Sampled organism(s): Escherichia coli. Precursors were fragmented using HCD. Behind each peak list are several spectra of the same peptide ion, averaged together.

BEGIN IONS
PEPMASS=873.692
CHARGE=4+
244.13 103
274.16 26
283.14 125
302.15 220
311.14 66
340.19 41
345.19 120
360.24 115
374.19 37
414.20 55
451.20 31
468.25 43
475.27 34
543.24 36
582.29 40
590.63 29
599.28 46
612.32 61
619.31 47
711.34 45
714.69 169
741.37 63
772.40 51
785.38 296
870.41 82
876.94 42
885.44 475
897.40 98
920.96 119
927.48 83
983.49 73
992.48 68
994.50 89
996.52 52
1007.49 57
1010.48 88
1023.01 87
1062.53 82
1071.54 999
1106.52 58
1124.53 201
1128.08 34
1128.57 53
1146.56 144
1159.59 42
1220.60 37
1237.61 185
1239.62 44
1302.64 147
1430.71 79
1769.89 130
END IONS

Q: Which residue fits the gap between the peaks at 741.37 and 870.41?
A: The distance between the peaks is 129.04, which fits the residue mass of glutamate (E), 129.04.

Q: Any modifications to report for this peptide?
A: No reportable modification.

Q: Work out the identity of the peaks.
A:
360.24 y3
475.27 y4
612.32 y5
741.37 y6
870.41 y7
983.49 y8
1146.56 y9
1302.64 y11
1430.71 y12
772.40 y13^2+
1769.89 y15
885.44 y15^2+
590.63 y15^3+
920.96 y16^2+
994.50 y17^2+
1023.01 y18^2+
1071.54 y19^2+
714.69 y19^3+
1128.08 y20^2+
311.14 b2
582.29 b5
711.34 b6
897.40 b8
1010.48 b9
1124.53 b10
1237.61 b11
876.94 y15-17^2+
1062.53 y19-18^2+
451.20 b4-18
992.48 b9-18
1106.52 b10-18
1220.60 b11-17
283.14 a2
302.15 int(PGF)
340.19 int(PEL)
414.20 int(EGIN)
468.25 int(PELQ)
599.28 int(PGFAPE)
1128.57 y20^2+ isotope

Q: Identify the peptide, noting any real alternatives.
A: YFSALEEGINLLPGFAPELQGVYIEEHDGRK [very strong]

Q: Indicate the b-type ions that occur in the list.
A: b2, b5, b6, b8, b9, b10 and b11.